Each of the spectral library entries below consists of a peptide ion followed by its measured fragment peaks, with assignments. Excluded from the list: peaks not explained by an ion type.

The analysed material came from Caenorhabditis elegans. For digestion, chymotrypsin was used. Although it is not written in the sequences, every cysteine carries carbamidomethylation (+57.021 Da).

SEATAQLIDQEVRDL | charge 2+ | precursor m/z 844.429
173.0919	14	int AT
189.0880	14	a2
217.0821	60	b2
288.1196	22	b3
371.1573	26	b4-18
403.2301	17	y3
442.1955	21	b5-18
502.2985	19	y4
759.4004	65	y6
874.4324	54	y7
969.5046	16	y8-18
987.5121	100	y8
1100.5905	58	y9
1211.6251	19	y10-17
1228.6534	35	y10
1299.6935	17	y11
P(correct): 99%

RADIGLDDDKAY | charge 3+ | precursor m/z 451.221
136.0757	10	Imm-Y
182.0813	6	y1
228.1459	3	b2
313.6855	3	b6^2+
315.1670	5	int DKA
325.1625	2	b3-18
326.1464	4	b3-17
343.1729	52	b3
346.0888	4	int DDD
359.1566	2	int DDK
381.2138	5	y3
428.2617	6	a4
430.1933	7	int DDKA
456.2572	21	b4
474.1837	4	int DDDK
485.2835	13	a5
496.2440	7	y4
513.2783	100	b5
598.3673	13	a6
609.3354	3	b6-17
611.2674	3	y5
626.3620	9	b6
726.2939	6	y6
971.4395	2	b9
P(correct): 99%

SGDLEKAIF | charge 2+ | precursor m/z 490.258
117.0661	21	a2
120.0810	80	Imm-F
127.0505	2	b2-18
145.0611	42	b2
157.1338	6	int AI-28
166.0865	100	y1
173.0561	2	int GD
185.1288	5	int AI
200.1398	3	int KA
201.1238	19	int DL-28
215.1394	4	int LE-28
229.1187	9	int DL
240.1346	33	int EK-18
242.0778	3	b3-18
243.1344	11	int LE
258.1455	18	int EK
260.0881	75	b3
279.1708	10	y2
286.1404	6	int GDL
311.1721	9	int EKA-18
313.2242	10	int KAI
329.1824	22	int EKA
342.1726	2	b7-18^2+
345.1777	10	a4
353.2193	3	int LEK-18
355.1622	3	b4-18
371.2297	7	int LEK
373.1726	12	b4
415.1833	5	int GDLE
442.2665	33	int LEKA
474.2203	6	a5
478.3030	15	y4
484.2047	11	b5-18
486.2564	5	int DLEK
502.2153	27	b5
589.3364	4	y5-18
607.3458	10	y5
612.2990	4	b6-18
630.3099	12	b6
673.3529	12	a7
683.3368	33	b7-18
701.3472	75	b7
720.4294	4	y6
786.4362	6	a8
796.4212	2	b8-18
814.4309	8	b8
P(correct): 99%

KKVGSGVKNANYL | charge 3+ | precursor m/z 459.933
129.1023	63	b2^2+
132.1017	26	y1
136.0759	100	Imm-Y
240.1708	5	b2-17
257.1985	5	b2
295.1653	11	y2
301.1512	5	int VGSG
356.2665	7	b3
428.2246	4	int KNAN
449.7775	4	b9^2+
485.2967	7	b10^2+
557.3412	5	b6
628.4163	6	a7
639.3853	3	b7-17
656.4112	12	b7
705.3581	4	y6-17
784.5021	3	b8
1066.6039	6	b11-17
1083.6310	14	b11
1229.6615	5	b12-17
1246.6843	4	b12
P(correct): 99%